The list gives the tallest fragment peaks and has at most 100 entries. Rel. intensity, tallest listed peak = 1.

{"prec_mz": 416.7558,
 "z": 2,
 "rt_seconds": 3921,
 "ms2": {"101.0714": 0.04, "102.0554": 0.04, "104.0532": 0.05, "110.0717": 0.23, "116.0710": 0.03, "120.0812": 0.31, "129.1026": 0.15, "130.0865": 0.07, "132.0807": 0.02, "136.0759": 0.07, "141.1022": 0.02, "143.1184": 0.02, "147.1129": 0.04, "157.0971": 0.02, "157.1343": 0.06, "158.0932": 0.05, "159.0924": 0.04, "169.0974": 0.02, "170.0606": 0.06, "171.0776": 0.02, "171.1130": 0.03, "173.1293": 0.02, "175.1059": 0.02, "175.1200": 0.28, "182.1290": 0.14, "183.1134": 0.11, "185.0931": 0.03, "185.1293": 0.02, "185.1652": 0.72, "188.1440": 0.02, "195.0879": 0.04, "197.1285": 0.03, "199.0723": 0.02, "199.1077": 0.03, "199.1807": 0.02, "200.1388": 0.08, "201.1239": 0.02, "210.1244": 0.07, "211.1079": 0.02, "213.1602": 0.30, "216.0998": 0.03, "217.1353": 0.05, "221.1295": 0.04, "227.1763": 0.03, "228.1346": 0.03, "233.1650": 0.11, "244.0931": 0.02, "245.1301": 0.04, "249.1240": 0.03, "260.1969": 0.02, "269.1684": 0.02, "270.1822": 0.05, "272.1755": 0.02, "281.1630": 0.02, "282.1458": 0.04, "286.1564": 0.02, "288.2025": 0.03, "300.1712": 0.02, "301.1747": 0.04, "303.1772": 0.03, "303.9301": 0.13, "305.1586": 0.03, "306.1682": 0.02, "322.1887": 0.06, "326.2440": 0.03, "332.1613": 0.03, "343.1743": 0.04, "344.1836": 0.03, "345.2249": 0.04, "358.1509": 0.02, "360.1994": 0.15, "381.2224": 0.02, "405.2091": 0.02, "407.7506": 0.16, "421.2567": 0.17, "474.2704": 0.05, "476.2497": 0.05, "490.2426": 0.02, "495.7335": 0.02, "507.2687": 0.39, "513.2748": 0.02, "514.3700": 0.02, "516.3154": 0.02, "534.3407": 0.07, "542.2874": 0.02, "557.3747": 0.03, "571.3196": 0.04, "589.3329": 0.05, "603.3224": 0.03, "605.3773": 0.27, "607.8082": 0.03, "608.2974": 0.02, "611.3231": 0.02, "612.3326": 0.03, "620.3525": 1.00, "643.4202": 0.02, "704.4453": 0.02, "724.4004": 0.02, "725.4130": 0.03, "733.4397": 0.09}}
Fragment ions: y1 +R (175.1200), y2 +Q (303.1772), y3 +G (360.1994), y4 +F (507.2687), y5 +L (620.3525), y6 +I (733.4397), b2 +VI (213.1602), b3 +L (326.2440), y1-17 (158.0932), y3-17 (343.1743), y4-17 (490.2426), y5-17 (603.3224), a2 (185.1652), prec-18^2 (407.7506), int. IL-28 (199.1807), int. IL (227.1763), imm. Q (101.0714), imm. F (120.0812)
Match: VILFGQR
Assignment confidence: 99%
PTMs: none
Error: +0.4 ppm
Share of listed intensity explained: 50%
Cleavages seen: 6 of 6
Protein: Telomerase protein component 1 (Tep1, P97499)
Residues: 791-797
Organism: Mus musculus
Observed mass: 831.497 Da

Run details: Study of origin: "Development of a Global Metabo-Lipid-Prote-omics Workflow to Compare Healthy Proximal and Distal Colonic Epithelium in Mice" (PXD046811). The sample comes from Mus musculus. enzyme=trypsin. Fragmentation was carried out by HCD, with Q Exactive HF-X as the instrument.